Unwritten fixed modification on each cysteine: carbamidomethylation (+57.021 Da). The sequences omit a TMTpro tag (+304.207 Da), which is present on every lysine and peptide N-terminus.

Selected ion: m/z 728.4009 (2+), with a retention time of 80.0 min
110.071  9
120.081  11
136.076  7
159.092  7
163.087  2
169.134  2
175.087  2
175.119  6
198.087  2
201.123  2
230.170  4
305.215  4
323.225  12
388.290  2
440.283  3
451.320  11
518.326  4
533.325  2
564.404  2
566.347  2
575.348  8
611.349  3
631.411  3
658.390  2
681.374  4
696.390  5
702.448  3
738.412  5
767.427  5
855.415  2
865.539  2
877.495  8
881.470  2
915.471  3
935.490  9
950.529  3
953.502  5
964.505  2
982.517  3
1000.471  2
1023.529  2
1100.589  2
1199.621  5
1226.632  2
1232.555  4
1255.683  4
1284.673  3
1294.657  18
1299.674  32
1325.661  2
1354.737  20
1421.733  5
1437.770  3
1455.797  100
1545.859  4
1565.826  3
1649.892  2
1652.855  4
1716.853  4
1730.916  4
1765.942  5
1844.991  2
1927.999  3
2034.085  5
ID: QLFQEVMTR
Probability: 0.90
Theoretical neutral mass: 1454.7876 Da
Error: -0.3 ppm
Backbone bonds with an ion: 3 of 8
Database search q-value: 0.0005
Measured neutral mass: 1454.787 Da
Residues whose order the peaks leave open: L2-E5, V6-T8
Identified fragments: 120.08 = F immonium, 175.12 = y1, 305.22 = intact tag, 950.53 = b5, 1023.53 = y8, 1455.80 = parent

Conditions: The specimen is from Rattus norvegicus. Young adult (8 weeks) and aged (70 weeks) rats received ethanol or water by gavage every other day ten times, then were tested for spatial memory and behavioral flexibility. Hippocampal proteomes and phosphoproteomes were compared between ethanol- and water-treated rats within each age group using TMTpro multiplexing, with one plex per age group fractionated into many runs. The peptides come from proteins digested with trypsin. Acquisition instrument: Q Exactive HF.